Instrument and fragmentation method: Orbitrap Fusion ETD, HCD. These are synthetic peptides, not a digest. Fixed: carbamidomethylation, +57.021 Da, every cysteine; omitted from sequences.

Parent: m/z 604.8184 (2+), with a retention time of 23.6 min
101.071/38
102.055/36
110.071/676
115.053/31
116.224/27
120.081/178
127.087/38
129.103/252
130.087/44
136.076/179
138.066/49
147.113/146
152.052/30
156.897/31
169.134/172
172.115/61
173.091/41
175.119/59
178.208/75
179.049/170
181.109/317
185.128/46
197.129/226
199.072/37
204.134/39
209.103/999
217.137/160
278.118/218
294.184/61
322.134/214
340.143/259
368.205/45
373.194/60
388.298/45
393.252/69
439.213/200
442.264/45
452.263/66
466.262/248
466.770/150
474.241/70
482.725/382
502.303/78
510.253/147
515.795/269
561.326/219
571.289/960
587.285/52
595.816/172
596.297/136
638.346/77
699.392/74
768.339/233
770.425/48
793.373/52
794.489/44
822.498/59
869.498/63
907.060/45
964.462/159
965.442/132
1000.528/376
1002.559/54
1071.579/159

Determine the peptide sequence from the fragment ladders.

The precursor has m/z 604.8184 and charge 2+, which gives a neutral mass of 1207.622 Da.

y series read C-terminus first; origin at water plus a proton (19.018):
y1 179.049: +160.031 = C(+57.02)
y2 278.118: +99.069 = V
y4 474.241: +196.123 = a gap that may be P + V (this step gives no order)
y5 571.289: +97.048 = P
y6 699.392: +128.103 = K
y7 770.425: +71.033 = A
y8 869.498: +99.073 = V
y9 1000.528: +131.030 = M
y10 1071.579: +71.051 = A
Subtract the last y ion from the whole peptide (MH+): 137.05 = H

b series, read from the N-terminus, beginning at a proton (1.007):
b2 209.103: +208.096 = a gap that may be A + H (this step gives no order)
b3 340.143: +131.040 = M
b4 439.213: +99.070 = V
b5 510.253: +71.040 = A
b6 638.346: +128.093 = K

Sequence with mass gaps: HAMVAKP<gap 196.123>VC.

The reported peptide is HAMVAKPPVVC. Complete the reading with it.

PV accounts for the 196.123 gap (calc. 196.121).
Its calculated mass is 1207.621 Da, and the precursor gives 1207.622.

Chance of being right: 0.99
Explained peaks: 110.071: imm H, 169.134: PV-CO internal, 179.049: y1, 181.109: a2, 197.129: PV internal, 209.103: b2, 278.118: y2, 294.184: PPV internal, 322.134: b3-H2O, 340.143: b3, 368.205: b7++, 373.194: AMVA internal, 393.252: PPVV internal, 439.213: b4, 466.262: b9++, 466.770: b9++ 13C, 474.241: y4, 510.253: b5, 515.795: b10++, 571.289: y5, 595.816: precursor-H2O++, 596.297: precursor-NH3++, 638.346: b6, 699.392: y6, 770.425: y7, 869.498: y8, 1000.528: y9, 1071.579: y10